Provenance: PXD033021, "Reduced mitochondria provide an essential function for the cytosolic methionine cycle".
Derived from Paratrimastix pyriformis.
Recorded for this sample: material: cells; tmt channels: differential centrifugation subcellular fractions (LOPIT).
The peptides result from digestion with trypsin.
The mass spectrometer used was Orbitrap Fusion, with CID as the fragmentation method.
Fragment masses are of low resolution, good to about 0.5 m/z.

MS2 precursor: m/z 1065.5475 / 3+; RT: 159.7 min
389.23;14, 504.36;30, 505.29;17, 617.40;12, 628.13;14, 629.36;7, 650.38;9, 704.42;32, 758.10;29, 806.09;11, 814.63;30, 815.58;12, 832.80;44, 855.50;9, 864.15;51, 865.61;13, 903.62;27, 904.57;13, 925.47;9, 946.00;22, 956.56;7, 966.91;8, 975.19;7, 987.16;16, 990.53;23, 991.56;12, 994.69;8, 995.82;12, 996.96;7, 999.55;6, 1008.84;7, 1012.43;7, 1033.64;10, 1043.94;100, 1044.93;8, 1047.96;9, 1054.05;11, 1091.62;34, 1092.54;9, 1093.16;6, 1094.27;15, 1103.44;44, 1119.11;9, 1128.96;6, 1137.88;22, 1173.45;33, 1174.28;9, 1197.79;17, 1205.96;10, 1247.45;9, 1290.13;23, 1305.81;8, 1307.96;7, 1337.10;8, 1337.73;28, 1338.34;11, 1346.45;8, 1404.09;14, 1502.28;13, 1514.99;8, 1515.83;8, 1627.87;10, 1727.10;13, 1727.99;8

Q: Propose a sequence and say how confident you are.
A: [TMT6plex]-EQYM[Oxidation]QSGQGFILVYTITSAQSLDTLR (high)

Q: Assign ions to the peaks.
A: y3 389.23; y4 504.36; y5 617.40; b3 650.38; y6 704.42; b11^2 758.10; b12^2 or y7-H2O 814.63; y7 832.80; b13^2 864.15; y8 903.62; y8 isotope 904.57; b5 925.47; b15-H2O^2 987.16; y9 990.53; y9 isotope 991.56; y18^2 999.55; b6 1012.43; b16-H2O^2 1043.94; y10 1091.62; y10 isotope 1092.54; b17-H2O^2 1094.27; b17^2 1103.44; b18-H2O^2 1137.88; b19-H2O^2 1173.45; b8 1197.79; b21^2 1290.13; y12 1305.81; b22-H2O^2 1337.10; b22^2 1346.45; b23^2 1404.09; b11 1514.99; b11 isotope 1515.83; b12 1627.87; b13 1727.10; b13 isotope 1727.99

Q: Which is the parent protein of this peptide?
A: Ras-related protein Rap-1 (PAPYR_7758, A0ABQ8UHZ1), residues 68 to 93.

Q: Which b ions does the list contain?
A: b3, b5, b6, b8, b11, b12, b13, b17, b21, b22 and b23.

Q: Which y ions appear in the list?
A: y3, y4, y5, y6, y7, y8, y9, y10, y12 and y18.

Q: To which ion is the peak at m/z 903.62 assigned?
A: m/z 903.62 corresponds to y8, i.e. the last 8 residues (AQSLDTLR), charge 1+.